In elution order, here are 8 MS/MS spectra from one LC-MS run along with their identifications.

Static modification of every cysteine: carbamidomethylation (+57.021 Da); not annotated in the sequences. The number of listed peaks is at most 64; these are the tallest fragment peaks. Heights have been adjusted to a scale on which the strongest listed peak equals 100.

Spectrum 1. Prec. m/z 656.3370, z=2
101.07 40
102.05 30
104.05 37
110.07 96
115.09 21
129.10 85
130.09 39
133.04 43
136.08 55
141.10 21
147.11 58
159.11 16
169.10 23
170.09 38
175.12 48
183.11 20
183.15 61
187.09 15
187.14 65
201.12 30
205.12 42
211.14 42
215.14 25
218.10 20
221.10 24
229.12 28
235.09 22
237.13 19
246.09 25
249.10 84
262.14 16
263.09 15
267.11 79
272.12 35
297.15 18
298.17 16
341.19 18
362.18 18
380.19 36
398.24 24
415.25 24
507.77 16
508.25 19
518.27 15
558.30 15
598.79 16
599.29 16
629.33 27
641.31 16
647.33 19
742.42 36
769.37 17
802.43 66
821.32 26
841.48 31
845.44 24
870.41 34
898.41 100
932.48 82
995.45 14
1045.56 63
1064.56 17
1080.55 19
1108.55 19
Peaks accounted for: 175.12 y(1) +R, 845.44 y(7), 932.48 y(8) +S, 1045.56 y(9) +L, 267.11 b(2) +EH, 380.19 b(3) +L, 249.10 b(2)-H2O, 362.18 b(3)-H2O, 102.05 a(1), 647.33 prec-H2O++, 101.07 Imm-Q, 110.07 Imm-H
Proposed peptide: EHLSSQVDQLR
Certainty: probable, 90%

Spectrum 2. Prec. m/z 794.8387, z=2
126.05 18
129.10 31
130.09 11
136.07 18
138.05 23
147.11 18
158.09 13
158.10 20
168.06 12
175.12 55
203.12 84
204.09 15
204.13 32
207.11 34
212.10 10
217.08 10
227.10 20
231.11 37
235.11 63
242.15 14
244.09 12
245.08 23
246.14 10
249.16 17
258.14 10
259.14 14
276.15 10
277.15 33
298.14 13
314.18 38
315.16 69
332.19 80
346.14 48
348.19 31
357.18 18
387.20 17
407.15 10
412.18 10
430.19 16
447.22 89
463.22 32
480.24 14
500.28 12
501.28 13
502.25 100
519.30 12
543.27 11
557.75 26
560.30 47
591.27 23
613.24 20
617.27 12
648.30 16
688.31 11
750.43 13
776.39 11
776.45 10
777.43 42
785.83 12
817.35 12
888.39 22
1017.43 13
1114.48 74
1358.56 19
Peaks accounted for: 147.11 y(1) +K, 276.15 y(2) +E, 502.25 y(4) +PE, 617.27 y(5) +D, 688.31 y(6) +A, 817.35 y(7) +E, 888.39 y(8) +A, 1017.43 y(9) +E, 1114.48 y(10) +P, 557.75 y(10)++, 1358.56 y(12) +DE, 231.11 b(2) +MV, 346.14 b(3) +D, 129.10 y(1)-H2O, 130.09 y(1)-NH3, 258.14 y(2)-H2O, 203.12 a(2), 785.83 prec-H2O++, 298.14 internal PEA, 613.24 internal PEAEAD
Proposed peptide: MVDEPEAEADPEEK
Certainty: confident, 99%

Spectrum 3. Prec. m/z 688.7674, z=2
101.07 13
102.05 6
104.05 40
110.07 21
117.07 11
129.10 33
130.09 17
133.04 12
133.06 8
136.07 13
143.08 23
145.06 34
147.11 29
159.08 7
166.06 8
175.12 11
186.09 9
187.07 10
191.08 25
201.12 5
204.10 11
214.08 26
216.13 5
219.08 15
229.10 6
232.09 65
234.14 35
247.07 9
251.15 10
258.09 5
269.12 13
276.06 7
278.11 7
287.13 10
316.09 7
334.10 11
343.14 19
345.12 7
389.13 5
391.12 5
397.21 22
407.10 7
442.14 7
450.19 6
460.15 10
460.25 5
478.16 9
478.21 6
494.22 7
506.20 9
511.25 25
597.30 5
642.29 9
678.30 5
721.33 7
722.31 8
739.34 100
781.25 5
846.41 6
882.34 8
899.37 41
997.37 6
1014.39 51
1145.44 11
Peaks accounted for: 147.11 y(1) +K, 234.14 y(2) +S, 397.21 y(3) +Y, 511.25 y(4) +N, 642.29 y(5) +M, 739.34 y(6) +P, 899.37 y(7) +C, 450.19 y(7)++, 1014.39 y(8) +D, 1145.44 y(9) +M, 145.06 b(2) +SG, 232.09 b(3) +S, 478.16 b(5) +MD, 129.10 y(1)-H2O, 130.09 y(1)-NH3, 216.13 y(2)-H2O, 494.22 y(4)-NH3, 721.33 y(6)-H2O, 722.31 y(6)-NH3, 882.34 y(7)-NH3, 997.37 y(8)-NH3, 214.08 b(3)-H2O, 345.12 b(4)-H2O, 460.15 b(5)-H2O, 117.07 a(2), 204.10 a(3), 191.08 internal SM-CO, 219.08 internal SM, 229.10 internal PM, 247.07 internal MD, 258.09 internal CP, 276.06 internal DC, 278.11 internal NY, 316.09 internal SMD-H2O, 334.10 internal SMD, 343.14 internal PMN, 389.13 internal CPM, 391.12 internal GSMD, 407.10 internal MDC, 506.20 internal PMNY, 104.05 Imm-M, 133.04 Imm-C(cam), 136.07 Imm-Y
Proposed peptide: SGSMDCPMNYSK
Certainty: confident, 99%

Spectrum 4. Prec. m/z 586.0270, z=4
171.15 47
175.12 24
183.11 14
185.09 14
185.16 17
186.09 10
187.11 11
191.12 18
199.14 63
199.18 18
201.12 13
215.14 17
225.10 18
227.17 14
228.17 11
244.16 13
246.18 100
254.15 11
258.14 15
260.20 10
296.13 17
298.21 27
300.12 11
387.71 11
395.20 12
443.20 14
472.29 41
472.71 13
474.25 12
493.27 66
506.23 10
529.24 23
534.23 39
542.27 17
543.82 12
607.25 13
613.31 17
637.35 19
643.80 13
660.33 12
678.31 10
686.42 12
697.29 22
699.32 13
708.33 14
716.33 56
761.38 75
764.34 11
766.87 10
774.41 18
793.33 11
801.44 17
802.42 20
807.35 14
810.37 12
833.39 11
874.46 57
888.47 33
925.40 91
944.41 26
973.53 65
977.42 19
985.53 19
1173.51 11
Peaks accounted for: 260.20 y(2) +LK, 678.31 y(5) +EEC, 807.35 y(6) +E, 944.41 y(7) +H, 472.71 y(7)++, 1173.51 y(9) +TQ, 643.80 y(10)++ +L, 708.33 y(11)++ +E, 443.20 b(4), 542.27 b(5) +V, 613.31 b(6) +A, 699.32 y(11)-H2O++, 191.12 a(2)
Proposed peptide: FASHVAQGQELTQHEEECLK
Certainty: probable, 90%

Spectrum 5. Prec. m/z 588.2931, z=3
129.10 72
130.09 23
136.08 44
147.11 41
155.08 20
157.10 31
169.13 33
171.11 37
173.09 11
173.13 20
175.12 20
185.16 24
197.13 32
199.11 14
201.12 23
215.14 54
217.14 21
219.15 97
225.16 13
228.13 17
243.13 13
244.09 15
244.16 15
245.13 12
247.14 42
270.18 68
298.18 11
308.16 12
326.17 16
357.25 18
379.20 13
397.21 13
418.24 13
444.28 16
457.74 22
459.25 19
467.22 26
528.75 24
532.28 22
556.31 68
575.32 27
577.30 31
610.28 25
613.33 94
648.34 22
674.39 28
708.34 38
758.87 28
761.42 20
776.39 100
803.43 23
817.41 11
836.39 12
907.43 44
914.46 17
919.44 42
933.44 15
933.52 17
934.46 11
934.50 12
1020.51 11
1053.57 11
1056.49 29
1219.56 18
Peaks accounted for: 175.12 y(1) +R, 418.24 y(4) +SVG, 532.28 y(5) +N, 919.44 y(8) +CNI, 1056.49 y(9) +H, 528.75 y(9)++, 1219.56 y(10) +Y, 610.28 y(10)++, 708.34 y(12)++ +PV, 758.87 y(13)++ +T, 247.14 b(2) +FV, 219.15 a(2), 298.18 internal VTP, 136.08 Imm-Y
Proposed peptide: FVTPVYHCNINSVGR
Certainty: confident, 99%

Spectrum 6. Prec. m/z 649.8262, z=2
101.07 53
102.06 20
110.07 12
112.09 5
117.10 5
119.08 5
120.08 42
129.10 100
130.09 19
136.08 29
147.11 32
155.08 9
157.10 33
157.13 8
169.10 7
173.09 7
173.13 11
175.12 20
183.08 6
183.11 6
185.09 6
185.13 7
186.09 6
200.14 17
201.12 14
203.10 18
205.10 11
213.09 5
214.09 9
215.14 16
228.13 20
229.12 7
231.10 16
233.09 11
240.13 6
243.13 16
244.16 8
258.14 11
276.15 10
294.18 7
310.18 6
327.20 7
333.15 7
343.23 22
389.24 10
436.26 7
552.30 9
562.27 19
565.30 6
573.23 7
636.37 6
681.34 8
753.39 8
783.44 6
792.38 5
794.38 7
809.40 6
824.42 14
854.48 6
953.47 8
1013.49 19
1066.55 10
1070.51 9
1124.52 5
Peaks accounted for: 147.11 y(1) +K, 276.15 y(2) +E, 389.24 y(3) +L, 552.30 y(4) +Y, 681.34 y(5) +E, 809.40 y(6) +Q, 1013.49 y(8) +GF, 157.10 b(2) +GV, 130.09 y(1)-NH3, 258.14 y(2)-H2O, 792.38 y(6)-NH3, 1124.52 y(9)-NH3, 562.27 y(9)-H2O++, 129.10 a(2), 186.09 internal QG, 200.14 internal VQ-CO, 215.14 internal LE-CO, 228.13 internal VQ, 243.13 internal LE, 333.15 internal QGF, 101.07 Imm-Q, 102.06 Imm-E, 120.08 Imm-F, 136.08 Imm-Y
Proposed peptide: GVQGFQEYLEK selected as M+1
Certainty: probable, 90%

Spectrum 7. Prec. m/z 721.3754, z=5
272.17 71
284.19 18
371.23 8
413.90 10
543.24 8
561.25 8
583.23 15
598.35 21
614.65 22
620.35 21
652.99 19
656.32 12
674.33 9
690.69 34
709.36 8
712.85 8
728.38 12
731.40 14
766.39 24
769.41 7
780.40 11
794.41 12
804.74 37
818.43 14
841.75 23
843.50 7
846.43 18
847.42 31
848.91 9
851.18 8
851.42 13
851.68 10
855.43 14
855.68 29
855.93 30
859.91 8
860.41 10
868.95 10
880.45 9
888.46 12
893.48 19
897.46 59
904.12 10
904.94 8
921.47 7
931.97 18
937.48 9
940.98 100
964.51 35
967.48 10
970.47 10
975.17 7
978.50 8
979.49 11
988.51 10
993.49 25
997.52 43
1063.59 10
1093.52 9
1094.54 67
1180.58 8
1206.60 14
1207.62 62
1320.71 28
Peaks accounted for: 620.35 y(10)++, 413.90 y(10)+++, 921.47 y(15)++, 614.65 y(15)+++, 652.99 y(16)+++ +D, 690.69 y(17)+++ +I, 728.38 y(18)+++ +L, 766.39 y(19)+++ +N, 1206.60 y(20)++ +D, 804.74 y(20)+++, 847.42 y(21)+++ +Q, 880.45 y(22)+++ +V, 904.12 y(23)+++ +A, 794.41 b(9), 893.48 b(10) +V, 964.51 b(11) +A, 1063.59 b(12) +V, 970.47 y(16)-NH3++
Proposed peptide: ALSGAGHSLVAVQDNLIDAVWMDRPERPSTQLR
Certainty: probable, 90%
Another precursor seems to contribute: GILSGTSDLLLTFDEAEVRK/3 at m/z 722.05, with 284.19 b(3), 371.23 b(4), 731.40 y(6), 846.43 y(7), 993.49 y(8), 1094.54 y(9), 1207.62 y(10), 1320.71 y(11)

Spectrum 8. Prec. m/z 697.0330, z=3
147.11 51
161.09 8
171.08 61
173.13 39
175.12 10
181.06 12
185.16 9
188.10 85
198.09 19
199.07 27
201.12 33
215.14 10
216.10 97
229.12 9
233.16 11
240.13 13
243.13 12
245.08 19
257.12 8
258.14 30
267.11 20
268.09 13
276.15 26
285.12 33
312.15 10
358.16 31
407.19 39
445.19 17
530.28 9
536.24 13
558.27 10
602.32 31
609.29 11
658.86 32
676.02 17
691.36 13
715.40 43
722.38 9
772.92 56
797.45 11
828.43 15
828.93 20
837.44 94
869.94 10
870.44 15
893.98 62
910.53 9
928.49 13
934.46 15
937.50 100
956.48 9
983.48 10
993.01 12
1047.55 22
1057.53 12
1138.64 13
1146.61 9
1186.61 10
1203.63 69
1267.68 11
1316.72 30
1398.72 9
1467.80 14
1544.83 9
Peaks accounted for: 147.11 y(1) +K, 276.15 y(2) +E, 407.19 y(3) +M, 536.24 y(4) +E, 934.46 y(7) +REL, 1047.55 y(8) +L, 1146.61 y(9) +V, 1203.63 y(10) +G, 602.32 y(10)++, 1316.72 y(11) +L, 658.86 y(11)++, 715.40 y(12)++ +L, 1544.83 y(13) +D, 772.92 y(13)++, 837.44 y(14)++ +E, 893.98 y(15)++ +L, 937.50 y(16)++ +S, 216.10 b(2) +NT, 258.14 y(2)-H2O, 1186.61 y(10)-NH3, 828.43 y(14)-H2O++, 828.93 y(14)-NH3++, 928.49 y(16)-H2O++, 198.09 b(2)-H2O, 199.07 b(2)-NH3, 285.12 b(3)-H2O, 188.10 a(2), 691.36 prec-NH3+++, 173.13 internal SL-CO, 201.12 internal SL, 215.14 internal LE-CO, 229.12 internal DL, 243.13 internal LE, 245.08 internal ED, 358.16 internal LED, 445.19 internal SLED
Proposed peptide: NTSLEDLLGVLRELEMEK
Certainty: confident, 99%

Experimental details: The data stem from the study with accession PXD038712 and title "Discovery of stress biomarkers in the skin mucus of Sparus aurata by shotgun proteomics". The specimen is from Sparus aurata. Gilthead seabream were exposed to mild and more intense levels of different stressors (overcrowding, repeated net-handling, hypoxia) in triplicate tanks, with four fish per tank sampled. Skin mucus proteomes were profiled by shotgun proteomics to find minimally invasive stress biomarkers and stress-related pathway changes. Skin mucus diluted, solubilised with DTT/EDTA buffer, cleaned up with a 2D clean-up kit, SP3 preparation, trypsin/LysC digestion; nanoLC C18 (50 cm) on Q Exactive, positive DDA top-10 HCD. The sample: material: skin mucus; treatment: hypoxia. Proteins were cut into peptides with trypsin. The peptides were measured on Q Exactive.